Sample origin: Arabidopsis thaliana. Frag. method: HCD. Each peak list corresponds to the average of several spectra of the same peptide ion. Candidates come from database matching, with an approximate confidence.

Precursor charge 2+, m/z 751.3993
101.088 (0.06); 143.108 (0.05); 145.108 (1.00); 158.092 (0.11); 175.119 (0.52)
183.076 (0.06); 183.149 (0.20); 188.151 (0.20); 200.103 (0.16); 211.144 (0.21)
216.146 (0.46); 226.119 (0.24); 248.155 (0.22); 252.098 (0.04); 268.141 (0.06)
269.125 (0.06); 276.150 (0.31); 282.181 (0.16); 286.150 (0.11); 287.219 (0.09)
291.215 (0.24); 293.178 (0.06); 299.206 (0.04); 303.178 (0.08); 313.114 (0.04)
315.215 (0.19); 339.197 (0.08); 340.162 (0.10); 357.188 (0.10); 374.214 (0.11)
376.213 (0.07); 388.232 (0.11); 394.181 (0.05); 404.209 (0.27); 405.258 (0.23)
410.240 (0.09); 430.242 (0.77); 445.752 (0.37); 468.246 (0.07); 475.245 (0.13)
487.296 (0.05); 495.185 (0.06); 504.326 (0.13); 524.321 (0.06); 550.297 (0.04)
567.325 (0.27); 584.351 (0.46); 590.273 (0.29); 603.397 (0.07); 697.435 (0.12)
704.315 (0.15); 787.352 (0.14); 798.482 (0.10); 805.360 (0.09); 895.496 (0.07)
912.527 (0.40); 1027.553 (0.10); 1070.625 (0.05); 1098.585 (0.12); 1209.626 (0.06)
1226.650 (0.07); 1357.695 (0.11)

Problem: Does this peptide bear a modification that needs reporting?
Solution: Reportable modification: yes; an iTRAQ 4-plex tag on the N-terminus.

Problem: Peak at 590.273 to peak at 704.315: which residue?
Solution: Difference 114.042, in line with asparagine (N) (residue mass 114.043).

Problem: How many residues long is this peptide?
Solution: Peptide length = 12 residues.

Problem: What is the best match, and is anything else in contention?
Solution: (itraq4)-MQADNTLPLAQR (0.99)

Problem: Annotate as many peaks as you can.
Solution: 145.108 = cleaved tag | 158.092 = y1-NH3 | 175.119 = y1 | 183.149 = internal LP-CO | 200.103 = internal QA | 211.144 = internal LP | 248.155 = a1 | 276.150 = b1 | 282.181 = internal PLA | 286.150 = y2-NH3 | 303.178 = y2 | 357.188 = y3-NH3 | 374.214 = y3 | 376.213 = a2 | 404.209 = b2 | 410.240 = internal PLAQ | 475.245 = b3 | 487.296 = y4 | 567.325 = y5-NH3 | 584.351 = y5 | 590.273 = b4 | 697.435 = y6 | 704.315 = b5 | 787.352 = b6-H2O | 798.482 = y7 | 805.360 = b6 | 895.496 = y8-NH3 | 912.527 = y8 | 1027.553 = y9 | 1098.585 = y10 | 1209.626 = y11-NH3 | 1226.650 = y11

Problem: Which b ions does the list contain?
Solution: b1, b2, b3, b4, b5 and b6.

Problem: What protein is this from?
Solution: Mitochondrial dicarboxylate/tricarboxylate transporter DTC (DTC, Q9C5M0), residues 133 to 144.

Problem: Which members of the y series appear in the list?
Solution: y1, y2, y3, y4, y5, y6, y7, y8, y9, y10 and y11.